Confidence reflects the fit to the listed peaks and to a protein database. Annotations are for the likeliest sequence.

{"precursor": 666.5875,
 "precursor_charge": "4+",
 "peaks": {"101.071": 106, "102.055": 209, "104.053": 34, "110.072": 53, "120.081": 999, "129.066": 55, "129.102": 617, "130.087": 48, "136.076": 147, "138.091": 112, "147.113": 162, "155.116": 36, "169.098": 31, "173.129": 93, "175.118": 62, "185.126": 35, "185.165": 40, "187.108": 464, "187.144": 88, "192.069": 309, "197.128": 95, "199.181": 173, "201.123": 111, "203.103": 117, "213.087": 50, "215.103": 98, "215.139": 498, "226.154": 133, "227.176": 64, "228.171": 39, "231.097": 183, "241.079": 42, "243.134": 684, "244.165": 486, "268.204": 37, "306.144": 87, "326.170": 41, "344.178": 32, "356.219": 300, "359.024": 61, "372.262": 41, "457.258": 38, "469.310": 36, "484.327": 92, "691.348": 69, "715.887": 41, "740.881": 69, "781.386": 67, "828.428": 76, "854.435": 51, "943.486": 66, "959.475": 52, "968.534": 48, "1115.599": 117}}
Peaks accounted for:
147.113	y1 +K
244.165	y2 +P
372.262	y3 +K
943.486	y8
854.435	y14^2
243.134	b2 +LE
356.219	b3 +L
469.310	b4 +L
828.428	b7 +TEE
129.102	y1-18
130.087	y1-17
226.154	y2-18
215.139	a2
199.181	int(LL-28)
203.103	int(TE-28)
213.087	int(TE-18)
227.176	int(LL)
228.171	int(VK)
231.097	int(TE)
101.071	immonium Q
102.055	immonium E
104.053	immonium M
120.081	immonium F
Candidates: {"LELLTEEQFNEM[Oxidation]VKPEDMVKPK": "60%", "LELLTEEQFNEMVKPEDM[Oxidation]VKPK": "30%"}
Protein: Fumarate hydratase class II (fumC, P07343)

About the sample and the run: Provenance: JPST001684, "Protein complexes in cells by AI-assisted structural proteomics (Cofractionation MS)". The sample was sourced from Bacillus subtilis subsp. subtilis str. 168. Sample details: strain: 168. Peptides were produced with trypsin as the protease. Acquired on Q Exactive.